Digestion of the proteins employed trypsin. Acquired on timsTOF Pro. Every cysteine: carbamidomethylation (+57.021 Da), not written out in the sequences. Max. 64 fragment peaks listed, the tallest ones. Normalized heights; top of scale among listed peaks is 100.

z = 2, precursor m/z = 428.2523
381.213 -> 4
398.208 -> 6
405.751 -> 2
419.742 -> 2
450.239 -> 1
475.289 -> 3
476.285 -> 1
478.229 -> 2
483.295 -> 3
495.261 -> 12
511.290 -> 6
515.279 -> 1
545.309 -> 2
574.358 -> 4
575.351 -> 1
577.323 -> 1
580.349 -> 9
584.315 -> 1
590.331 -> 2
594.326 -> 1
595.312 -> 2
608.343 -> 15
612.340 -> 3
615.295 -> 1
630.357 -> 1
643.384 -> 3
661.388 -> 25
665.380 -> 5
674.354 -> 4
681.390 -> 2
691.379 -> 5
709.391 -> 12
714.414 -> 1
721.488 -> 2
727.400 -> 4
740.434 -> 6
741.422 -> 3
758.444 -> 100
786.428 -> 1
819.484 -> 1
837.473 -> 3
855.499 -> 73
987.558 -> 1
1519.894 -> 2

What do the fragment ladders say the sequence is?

Given a precursor m/z of 428.2523 and a charge of 2+, the neutral mass equals 854.490 Da.

y ions: C-terminus first, starting mass water plus a proton (19.018):
y 475.289: +456.271 = an unassigned stretch
y 574.358: +99.069 = V
y 661.388: +87.030 = S
y 758.444: +97.056 = P
The gap from the last y ion to the whole peptide (MH+) is 97.05, which corresponds to P

The b series goes from the N-terminus, and its starting value is a proton (1.007):
b 381.213: +380.206 = an unassigned stretch
b 495.261: +114.048 = N
b 608.343: +113.082 = L/I
b 709.391: +101.048 = T
From the last b ion up to MH+ less water: 128.10 = K

PPSVNLTK matches; calculated mass 854.486 Da. The ladders do not distinguish L from I.

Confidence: high, 99%
Fragment matches:
475.289  y(4)
574.358  y(5) +V
661.388  y(6) +S
758.444  y(7) +P
381.213  b(4)
495.261  b(5) +N
608.343  b(6) +L
709.391  b(7) +T
643.384  y(6)-H2O
740.434  y(7)-H2O
741.422  y(7)-NH3
478.229  b(5)-NH3
590.331  b(6)-H2O
691.379  b(7)-H2O
580.349  a(6)
419.742  p-NH3++
855.499  p
398.208  PSVN internal
511.290  PSVNL internal
612.340  PSVNLT internal